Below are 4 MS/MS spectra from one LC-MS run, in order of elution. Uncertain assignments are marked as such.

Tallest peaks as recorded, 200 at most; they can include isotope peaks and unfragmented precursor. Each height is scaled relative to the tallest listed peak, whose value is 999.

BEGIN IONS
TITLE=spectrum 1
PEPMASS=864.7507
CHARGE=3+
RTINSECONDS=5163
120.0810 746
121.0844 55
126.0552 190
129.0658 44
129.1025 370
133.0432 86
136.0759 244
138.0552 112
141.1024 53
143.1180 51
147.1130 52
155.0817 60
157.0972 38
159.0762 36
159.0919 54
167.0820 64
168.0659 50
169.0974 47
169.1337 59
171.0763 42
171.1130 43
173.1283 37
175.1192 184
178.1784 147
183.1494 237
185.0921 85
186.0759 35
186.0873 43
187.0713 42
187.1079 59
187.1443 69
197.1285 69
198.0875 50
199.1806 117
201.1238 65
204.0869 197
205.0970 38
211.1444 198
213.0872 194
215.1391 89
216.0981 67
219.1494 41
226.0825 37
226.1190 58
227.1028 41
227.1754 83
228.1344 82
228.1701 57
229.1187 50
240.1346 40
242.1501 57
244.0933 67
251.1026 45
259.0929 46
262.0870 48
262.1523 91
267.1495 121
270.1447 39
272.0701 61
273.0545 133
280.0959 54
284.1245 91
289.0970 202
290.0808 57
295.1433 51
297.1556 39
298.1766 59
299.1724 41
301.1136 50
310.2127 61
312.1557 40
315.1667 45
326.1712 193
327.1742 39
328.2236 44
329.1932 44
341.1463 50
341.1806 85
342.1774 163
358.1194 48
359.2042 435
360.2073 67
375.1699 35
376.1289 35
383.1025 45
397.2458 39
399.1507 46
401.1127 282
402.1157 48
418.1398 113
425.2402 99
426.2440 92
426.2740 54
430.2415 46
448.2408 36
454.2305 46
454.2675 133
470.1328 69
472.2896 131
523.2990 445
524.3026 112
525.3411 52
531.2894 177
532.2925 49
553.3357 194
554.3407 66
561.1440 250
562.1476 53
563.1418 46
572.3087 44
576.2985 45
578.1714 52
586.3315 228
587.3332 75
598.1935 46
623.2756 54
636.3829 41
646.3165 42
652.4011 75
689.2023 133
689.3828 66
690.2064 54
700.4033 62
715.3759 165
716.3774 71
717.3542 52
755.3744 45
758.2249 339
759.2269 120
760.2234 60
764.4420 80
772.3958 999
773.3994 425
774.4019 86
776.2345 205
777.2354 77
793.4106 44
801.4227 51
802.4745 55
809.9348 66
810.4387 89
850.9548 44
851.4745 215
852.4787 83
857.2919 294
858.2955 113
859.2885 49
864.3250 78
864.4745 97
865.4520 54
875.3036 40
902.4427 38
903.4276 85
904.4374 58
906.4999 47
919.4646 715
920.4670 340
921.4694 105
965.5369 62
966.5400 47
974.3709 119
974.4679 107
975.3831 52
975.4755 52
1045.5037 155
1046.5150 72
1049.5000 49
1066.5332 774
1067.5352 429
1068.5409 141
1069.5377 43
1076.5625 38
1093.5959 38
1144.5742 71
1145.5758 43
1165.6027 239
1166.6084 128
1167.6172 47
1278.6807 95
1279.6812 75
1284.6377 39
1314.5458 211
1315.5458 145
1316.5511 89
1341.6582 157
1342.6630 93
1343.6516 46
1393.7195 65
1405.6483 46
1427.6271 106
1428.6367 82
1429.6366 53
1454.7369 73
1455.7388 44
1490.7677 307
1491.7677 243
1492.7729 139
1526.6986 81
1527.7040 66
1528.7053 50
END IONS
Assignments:
175.1192 y1 +R
262.1523 y2 +S
359.2042 y3 +P
472.2896 y4 +L
586.3315 y5 +N
715.3759 y6 +E
772.3958 y7 +G
919.4646 y8 +F
1066.5332 y9 +F
1165.6027 y10 +V
1278.6807 y11 +I
1393.7195 y12 +D
1490.7677 y13 +P
809.9348 y14++ +K
273.0545 b2 +C[Pyro-carbamidomethyl]E
401.1127 b3 +Q
561.1440 b4 +C[Carbamidomethyl]
689.2023 b5 +Q
776.2345 b6 +S
875.3036 b7 +V
974.3709 b8 +V
1314.5458 b11 +KPD
1427.6271 b12 +I
1526.6986 b13 +V
342.1774 y3-NH3
228.1344 y4-NH3++
755.3744 y7-NH3
902.4427 y8-NH3
1049.5000 y9-NH3
801.4227 y14-NH3++
850.9548 y15-NH3++
383.1025 b3-H2O
758.2249 b6-H2O
857.2919 b7-H2O
157.0972 int PS-CO
159.0762 int GE-CO
167.0820 int PS-H2O
169.0974 int SV-H2O
183.1494 int LP-CO
185.0921 int PS
187.0713 int GE
187.1079 int SV
198.0875 int QS-H2O
201.1238 int DI-CO
205.0970 int FG
211.1444 int LP
213.0872 int PD
216.0981 int QS
226.0825 int EN-H2O
228.1701 int VK
229.1187 int DI
244.0933 int EN
267.1495 int FF-CO
289.0970 int QC[Carbamidomethyl]
295.1433 int FF
297.1556 int QSV-H2O
298.1766 int LPS
301.1136 int GEN
315.1667 int QSV
326.1712 int PDI
341.1806 int KPD
358.1194 int C[Carbamidomethyl]QS-H2O
376.1289 int C[Carbamidomethyl]QS
418.1398 int EQC[Carbamidomethyl]
425.2402 int PDIV
454.2305 int ENLP
454.2675 int KPDI
572.3087 int PDIVF
120.0810 imm F
133.0432 imm C(cam)
121.0844 imm F isotope
327.1742 int PDI isotope
360.2073 y3 isotope
402.1157 b3 isotope
562.1476 b4 isotope
587.3332 y5 isotope
690.2064 b5 isotope
716.3774 y6 isotope
759.2269 b6-H2O isotope
760.2234 b6-H2O 2nd isotope
773.3994 y7 isotope
774.4019 y7 2nd isotope
777.2354 b6 isotope
810.4387 y14++ isotope
858.2955 b7-H2O isotope
920.4670 y8 isotope
921.4694 y8 2nd isotope
975.3831 b8 isotope
1067.5352 y9 isotope
1068.5409 y9 2nd isotope
1069.5377 y9 3rd isotope
1166.6084 y10 isotope
1167.6172 y10 2nd isotope
1279.6812 y11 isotope
1315.5458 b11 isotope
1316.5511 b11 2nd isotope
1428.6367 b12 isotope
1429.6366 b12 2nd isotope
1491.7677 y13 isotope
1492.7729 y13 2nd isotope
1527.7040 b13 isotope
1528.7053 b13 2nd isotope
Sequence: C[Pyro-carbamidomethyl]EQC[Carbamidomethyl]QSVVKPDIVFFGENLPSR [75%]
Measured neutral mass: 2591.230 Da

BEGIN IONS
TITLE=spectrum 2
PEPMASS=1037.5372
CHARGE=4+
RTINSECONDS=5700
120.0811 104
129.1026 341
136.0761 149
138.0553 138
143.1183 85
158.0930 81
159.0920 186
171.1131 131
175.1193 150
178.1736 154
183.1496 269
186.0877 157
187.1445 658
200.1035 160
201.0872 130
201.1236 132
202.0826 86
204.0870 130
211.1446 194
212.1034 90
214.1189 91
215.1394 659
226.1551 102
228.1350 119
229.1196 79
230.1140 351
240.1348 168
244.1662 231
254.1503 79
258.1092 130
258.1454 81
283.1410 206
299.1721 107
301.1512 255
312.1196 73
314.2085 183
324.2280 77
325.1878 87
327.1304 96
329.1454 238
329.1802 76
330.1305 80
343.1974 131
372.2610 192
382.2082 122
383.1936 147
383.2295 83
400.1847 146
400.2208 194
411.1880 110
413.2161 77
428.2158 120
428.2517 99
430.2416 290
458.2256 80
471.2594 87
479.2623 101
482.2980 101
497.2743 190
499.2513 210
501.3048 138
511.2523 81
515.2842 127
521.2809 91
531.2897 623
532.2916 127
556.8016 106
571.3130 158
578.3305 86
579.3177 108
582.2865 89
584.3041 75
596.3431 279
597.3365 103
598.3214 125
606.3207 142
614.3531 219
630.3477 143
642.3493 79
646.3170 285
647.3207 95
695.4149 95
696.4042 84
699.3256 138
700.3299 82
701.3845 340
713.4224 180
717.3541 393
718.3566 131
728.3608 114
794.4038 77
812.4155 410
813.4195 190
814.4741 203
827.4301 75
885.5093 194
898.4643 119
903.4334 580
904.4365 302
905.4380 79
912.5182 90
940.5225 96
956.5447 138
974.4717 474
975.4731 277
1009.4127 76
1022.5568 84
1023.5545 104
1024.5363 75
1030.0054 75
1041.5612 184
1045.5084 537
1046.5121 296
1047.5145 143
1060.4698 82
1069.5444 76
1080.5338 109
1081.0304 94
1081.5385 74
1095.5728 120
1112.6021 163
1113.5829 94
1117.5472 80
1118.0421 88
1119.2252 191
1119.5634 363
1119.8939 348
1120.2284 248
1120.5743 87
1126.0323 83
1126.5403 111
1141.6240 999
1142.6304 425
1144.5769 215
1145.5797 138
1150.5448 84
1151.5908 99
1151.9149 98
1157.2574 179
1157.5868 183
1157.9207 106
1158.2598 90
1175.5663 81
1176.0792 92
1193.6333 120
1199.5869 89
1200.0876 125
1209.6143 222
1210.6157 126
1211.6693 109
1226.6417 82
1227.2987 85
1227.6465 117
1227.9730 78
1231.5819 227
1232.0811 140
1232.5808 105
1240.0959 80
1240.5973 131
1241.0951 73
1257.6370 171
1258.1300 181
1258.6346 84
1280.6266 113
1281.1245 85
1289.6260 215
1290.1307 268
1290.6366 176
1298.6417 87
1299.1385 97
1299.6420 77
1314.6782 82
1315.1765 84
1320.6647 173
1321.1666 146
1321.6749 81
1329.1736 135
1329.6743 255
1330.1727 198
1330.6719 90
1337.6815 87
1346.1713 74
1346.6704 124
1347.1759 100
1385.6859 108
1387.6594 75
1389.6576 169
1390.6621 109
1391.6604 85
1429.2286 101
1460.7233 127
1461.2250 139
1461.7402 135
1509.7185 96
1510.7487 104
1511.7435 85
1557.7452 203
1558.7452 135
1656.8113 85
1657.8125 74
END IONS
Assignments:
244.1662 y2 +PK
372.2610 y3 +K
501.3048 y4 +E
814.4741 y7 +EAI
215.1394 b2 +TL
314.2085 b3 +V
129.1026 y1-H2O
226.1551 y2-H2O
1022.5568 y9-NH3
1389.6576 b24-NH3++
187.1445 a2
120.0811 imm F
1023.5545 y9-NH3 isotope
Sequence: TLVIEMVMATDMSC[Carbamidomethyl]HFQQIKAMKTALQQPEAIEKPK with an M+1 precursor [25%]; alternatively LSQVSDSVSGQTVVDPKGYLTDLNSM[Oxidation]IPTHGGDINDIKK with an M+2 precursor [25%]
Measured neutral mass: 4146.120 Da (M+1 peak)

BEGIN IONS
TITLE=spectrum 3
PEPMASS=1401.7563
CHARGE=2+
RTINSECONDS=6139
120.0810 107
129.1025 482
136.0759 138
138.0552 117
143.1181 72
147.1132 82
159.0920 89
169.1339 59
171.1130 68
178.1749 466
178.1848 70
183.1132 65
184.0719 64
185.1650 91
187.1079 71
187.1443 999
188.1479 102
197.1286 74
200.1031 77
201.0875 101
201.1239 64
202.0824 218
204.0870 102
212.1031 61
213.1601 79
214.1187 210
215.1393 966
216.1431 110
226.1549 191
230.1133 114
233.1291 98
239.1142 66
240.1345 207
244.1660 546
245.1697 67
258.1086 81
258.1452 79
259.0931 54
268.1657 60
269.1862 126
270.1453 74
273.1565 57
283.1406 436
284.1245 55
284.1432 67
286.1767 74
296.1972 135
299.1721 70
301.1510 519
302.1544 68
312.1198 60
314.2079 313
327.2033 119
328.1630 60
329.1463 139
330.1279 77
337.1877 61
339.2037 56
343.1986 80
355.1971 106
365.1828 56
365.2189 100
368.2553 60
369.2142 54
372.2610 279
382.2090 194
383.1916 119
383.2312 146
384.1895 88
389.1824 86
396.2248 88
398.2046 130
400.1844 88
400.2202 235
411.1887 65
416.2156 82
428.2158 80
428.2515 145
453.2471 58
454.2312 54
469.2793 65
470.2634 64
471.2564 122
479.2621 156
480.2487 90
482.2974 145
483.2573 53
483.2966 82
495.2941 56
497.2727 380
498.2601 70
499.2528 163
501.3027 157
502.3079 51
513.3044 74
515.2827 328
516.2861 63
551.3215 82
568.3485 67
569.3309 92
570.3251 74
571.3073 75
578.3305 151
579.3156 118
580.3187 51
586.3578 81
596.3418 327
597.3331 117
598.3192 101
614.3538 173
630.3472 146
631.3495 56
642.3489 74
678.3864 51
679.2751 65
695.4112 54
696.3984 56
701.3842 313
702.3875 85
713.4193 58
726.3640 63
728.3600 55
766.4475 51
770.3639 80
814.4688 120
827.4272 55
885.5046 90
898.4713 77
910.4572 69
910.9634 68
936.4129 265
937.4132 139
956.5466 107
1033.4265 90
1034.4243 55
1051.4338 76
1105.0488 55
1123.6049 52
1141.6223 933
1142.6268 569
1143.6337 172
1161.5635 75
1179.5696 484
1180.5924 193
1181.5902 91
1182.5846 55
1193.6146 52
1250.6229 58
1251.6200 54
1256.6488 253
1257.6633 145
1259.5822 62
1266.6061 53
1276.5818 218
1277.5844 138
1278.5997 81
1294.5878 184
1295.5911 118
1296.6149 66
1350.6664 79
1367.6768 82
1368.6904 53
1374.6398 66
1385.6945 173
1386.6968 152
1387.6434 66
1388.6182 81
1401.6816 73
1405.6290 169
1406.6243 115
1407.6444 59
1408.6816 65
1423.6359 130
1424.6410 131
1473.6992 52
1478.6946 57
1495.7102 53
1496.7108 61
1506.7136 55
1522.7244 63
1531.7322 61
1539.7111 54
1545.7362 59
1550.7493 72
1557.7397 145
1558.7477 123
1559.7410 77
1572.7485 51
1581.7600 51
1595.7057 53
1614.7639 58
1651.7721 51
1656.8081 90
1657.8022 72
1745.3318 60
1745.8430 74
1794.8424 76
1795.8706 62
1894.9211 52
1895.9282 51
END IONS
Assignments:
147.1132 y1 +K
244.1660 y2 +P
187.1079 b2 +VS
301.1510 b3 +N
400.2202 b4 +V
471.2564 b5 +A
728.3600 b8 +GEA
827.4272 b9 +V
129.1025 y1-H2O
226.1549 y2-H2O
283.1406 b3-H2O
284.1245 b3-NH3
382.2090 b4-H2O
383.1916 b4-NH3
453.2471 b5-H2O
454.2312 b5-NH3
273.1565 a3
120.0810 imm F
245.1697 y2 isotope
284.1432 b3-H2O isotope
302.1544 b3 isotope
Sequence: VSNVAGEAVRTFTLTVQVPPTFENPK with an M+1 precursor [25%]; alternatively VSNVAGEAVRTFTLTVQ[Deamidated]VPPTFENPK [10%]; alternatively VSNVAGEAVRTFTLTVQVPPTFEN[Deamidated]PK [5%]
Measured neutral mass: 2801.498 Da (M+1 peak)

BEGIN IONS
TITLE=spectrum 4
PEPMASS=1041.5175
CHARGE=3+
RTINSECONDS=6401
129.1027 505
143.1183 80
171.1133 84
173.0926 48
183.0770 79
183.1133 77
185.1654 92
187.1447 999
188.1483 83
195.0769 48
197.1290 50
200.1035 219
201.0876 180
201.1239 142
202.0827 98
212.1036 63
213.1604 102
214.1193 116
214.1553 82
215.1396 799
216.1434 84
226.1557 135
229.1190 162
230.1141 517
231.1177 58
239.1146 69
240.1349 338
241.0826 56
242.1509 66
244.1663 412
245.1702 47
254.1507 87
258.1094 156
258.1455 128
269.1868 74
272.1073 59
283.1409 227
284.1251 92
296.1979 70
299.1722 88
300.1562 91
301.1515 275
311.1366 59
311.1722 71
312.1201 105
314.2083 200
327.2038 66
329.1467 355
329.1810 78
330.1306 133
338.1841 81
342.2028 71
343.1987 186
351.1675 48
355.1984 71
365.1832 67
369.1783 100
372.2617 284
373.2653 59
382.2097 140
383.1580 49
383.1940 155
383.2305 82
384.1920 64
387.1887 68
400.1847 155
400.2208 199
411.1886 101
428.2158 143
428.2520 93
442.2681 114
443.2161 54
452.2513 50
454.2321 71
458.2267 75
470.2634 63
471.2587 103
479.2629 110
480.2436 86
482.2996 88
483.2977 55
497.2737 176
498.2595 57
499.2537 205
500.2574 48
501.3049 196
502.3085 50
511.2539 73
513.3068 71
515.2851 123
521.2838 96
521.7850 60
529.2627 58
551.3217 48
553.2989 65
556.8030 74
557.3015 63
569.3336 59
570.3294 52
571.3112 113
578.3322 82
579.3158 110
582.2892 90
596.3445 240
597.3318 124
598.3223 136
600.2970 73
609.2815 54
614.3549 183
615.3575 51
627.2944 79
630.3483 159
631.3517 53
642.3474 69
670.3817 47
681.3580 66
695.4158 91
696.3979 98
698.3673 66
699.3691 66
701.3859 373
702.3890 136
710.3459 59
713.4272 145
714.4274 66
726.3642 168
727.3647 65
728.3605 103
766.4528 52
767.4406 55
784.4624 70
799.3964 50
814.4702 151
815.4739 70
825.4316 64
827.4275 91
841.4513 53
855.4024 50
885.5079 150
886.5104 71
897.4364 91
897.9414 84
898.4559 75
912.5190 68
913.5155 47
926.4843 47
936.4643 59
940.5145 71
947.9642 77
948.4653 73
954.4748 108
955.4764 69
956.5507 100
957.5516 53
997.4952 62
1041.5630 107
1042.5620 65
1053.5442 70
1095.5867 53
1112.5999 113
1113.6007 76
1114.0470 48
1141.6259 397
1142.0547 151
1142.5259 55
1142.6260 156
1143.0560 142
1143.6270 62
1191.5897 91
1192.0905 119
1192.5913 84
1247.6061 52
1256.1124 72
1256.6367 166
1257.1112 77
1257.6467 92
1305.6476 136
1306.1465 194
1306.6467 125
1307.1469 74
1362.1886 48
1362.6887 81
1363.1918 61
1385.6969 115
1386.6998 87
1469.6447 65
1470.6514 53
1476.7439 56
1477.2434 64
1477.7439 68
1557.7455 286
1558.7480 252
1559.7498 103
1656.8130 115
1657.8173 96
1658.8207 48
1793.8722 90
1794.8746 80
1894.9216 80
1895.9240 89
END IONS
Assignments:
244.1663 y2 +PK
428.2520 y4 +PS
343.1987 y6++ +RT
482.2996 b5
569.3336 b6 +S
129.1027 y1-H2O
226.1557 y2-H2O
627.2944 y11-NH3++
551.3217 b6-H2O
245.1702 y2 isotope
Sequence: APISLSQDPSPPLN[Deamidated]GSTTSC[Carbamidomethyl]GPDRRTPSPK with an M+1 precursor [50%]; alternatively APISLSQ[Deamidated]DPSPPLNGSTTSC[Carbamidomethyl]GPDRRTPSPK with an M+1 precursor [10%]
Measured neutral mass: 3121.531 Da (M+1 peak)

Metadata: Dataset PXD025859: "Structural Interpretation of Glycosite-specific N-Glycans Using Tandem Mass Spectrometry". Recorded for this sample: organism: Mus musculus; material: brain; treatment: hexosaminidase. Protease for the digest: trypsin. Spectra from Orbitrap Fusion Lumos, fragmentation method HCD.